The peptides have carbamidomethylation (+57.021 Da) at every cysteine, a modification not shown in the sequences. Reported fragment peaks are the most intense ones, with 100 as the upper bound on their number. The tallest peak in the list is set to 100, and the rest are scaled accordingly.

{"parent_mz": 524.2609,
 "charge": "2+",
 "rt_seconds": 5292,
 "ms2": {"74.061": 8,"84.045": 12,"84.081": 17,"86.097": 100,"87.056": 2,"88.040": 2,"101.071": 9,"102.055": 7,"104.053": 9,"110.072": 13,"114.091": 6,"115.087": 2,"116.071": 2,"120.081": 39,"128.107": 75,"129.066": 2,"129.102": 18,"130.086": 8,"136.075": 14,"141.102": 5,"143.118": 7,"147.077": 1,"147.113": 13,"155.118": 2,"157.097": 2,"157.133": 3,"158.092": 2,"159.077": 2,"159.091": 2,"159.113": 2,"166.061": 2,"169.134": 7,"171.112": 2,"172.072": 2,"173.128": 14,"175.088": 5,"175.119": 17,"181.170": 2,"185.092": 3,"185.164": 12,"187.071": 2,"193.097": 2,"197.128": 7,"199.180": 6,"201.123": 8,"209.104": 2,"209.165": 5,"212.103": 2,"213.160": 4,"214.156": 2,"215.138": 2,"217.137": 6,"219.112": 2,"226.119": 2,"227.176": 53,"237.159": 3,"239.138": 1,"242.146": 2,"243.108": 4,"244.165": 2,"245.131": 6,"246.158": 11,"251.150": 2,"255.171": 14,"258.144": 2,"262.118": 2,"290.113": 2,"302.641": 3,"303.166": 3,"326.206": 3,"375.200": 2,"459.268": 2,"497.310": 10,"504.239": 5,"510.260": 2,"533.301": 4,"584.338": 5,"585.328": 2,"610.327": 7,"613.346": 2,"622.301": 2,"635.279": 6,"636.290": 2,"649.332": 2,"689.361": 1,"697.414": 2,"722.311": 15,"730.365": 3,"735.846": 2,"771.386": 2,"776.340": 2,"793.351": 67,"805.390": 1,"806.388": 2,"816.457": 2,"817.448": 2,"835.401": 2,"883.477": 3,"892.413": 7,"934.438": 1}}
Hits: {"(ac)-LVASMEEAR": 0.99}
Chemical formula: C43H74N12O16S
Matched intensity: 54%
Cleavages seen: 8 of 8
Protein: Plectin (PLEC, Q15149)
Position in protein: 2685-2693
Taxon: Homo sapiens
Observed mass: 1046.507 Da
Fragment ions:
86.097 → immonium L/I
128.107 → a1
793.351 → y7
227.176 → a2
175.119 → y1
722.311 → y6
255.171 → b2
84.045 → immonium E-H2O
246.158 → y2
104.053 → immonium M
892.413 → y8
143.118 → int. VA-CO
102.055 → immonium E
635.279 → y5
504.239 → y4
326.206 → b3
237.159 → b2-H2O
159.077 → int. AS
171.112 → int. VA
158.092 → y1-NH3
375.200 → y3
258.144 → int. VAS

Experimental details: This one is from Homo sapiens. Conditions of this sample: strain: OVISE; material: cultured cells; genotype: ARID1A mutant with tet-inducible wild-type ARID1A; treatment: vehicle (DMSO); time: 96 h; medium: RPMI 1640 with 10% fetal calf serum. Enzymatic digestion was performed using trypsin. Fragmentation method: HCD.